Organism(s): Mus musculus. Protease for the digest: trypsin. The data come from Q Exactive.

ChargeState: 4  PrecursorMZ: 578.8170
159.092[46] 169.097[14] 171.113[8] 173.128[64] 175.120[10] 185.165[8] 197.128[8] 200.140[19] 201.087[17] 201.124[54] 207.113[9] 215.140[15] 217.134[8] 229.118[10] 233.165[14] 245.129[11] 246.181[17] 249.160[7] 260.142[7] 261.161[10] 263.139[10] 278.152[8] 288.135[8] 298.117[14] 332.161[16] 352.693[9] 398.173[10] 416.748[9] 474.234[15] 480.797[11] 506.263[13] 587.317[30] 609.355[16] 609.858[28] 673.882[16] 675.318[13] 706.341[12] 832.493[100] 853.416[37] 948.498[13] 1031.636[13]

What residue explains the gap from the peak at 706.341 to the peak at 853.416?
A residue mass of 147.068, that of phenylalanine (F), matches the observed gap of 147.075.

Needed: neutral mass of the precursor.
Subtract 1.00728 from the m/z and multiply the result by 4: 2311.239 Da.

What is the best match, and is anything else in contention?
#1 DKYVAEFLEWAKPFTQLVK, 99%

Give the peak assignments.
[(159.09, "immonium W"), (171.11, "internal VA"), (200.14, "internal AK"), (201.09, "internal AE"), (217.13, "internal PF-CO"), (233.17, "internal FL-CO"), (245.13, "internal PF"), (246.18, "y2"), (261.16, "internal FL"), (263.14, "internal YV"), (416.75, "y7²⁺"), (474.23, "internal PFTQ"), (480.80, "y8²⁺"), (506.26, "b4"), (587.32, "internal PFTQL"), (609.36, "y10²⁺"), (673.88, "y11²⁺"), (706.34, "b6"), (832.49, "y7"), (853.42, "b7"), (948.50, "b8-H2O"), (1031.64, "y9")]

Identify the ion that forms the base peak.
m/z 832.493 is y7: the last 7 residues (PFTQLVK), charge 1+.

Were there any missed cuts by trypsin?
The enzyme failed to cut after K2, giving a count of 1.